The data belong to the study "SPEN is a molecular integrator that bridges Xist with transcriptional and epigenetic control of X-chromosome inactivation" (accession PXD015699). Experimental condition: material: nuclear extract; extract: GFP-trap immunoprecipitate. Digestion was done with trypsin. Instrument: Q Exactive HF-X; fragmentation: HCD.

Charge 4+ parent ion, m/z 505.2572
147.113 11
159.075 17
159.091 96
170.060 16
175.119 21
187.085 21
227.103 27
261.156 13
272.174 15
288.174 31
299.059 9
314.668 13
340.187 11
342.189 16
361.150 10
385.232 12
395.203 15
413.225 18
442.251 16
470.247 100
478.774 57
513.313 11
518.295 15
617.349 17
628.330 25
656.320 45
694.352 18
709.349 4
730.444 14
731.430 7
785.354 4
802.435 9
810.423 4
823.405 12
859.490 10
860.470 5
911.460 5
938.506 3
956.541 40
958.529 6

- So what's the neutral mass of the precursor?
  The value is 2017.000 Da, the product of (m/z − 1.00728) and 4.

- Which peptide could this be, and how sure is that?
  RGQAGWEGGYPEIVKENK (99%)

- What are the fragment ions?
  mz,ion
147.11,y1
159.09,W immonium
227.10,int PE
261.16,y2
340.19,int PEI
342.19,b3
385.23,a4
413.23,b4
442.25,a5
470.25,b5
478.77,y8^2+
518.30,y4
628.33,a6
656.32,b6
730.44,y6
859.49,y7
956.54,y8

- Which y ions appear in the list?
  y1, y2, y4, y6, y7 and y8.

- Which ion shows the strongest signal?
  The identity of the m/z 470.247 peak is b5: the first 5 residues (RGQAG), charge 1+.

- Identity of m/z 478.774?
  The peak at m/z 478.774 is assigned to y8^2+, which represents the last 8 residues (PEIVKENK), charge 2+.

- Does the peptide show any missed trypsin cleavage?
  2, after R1 and K15.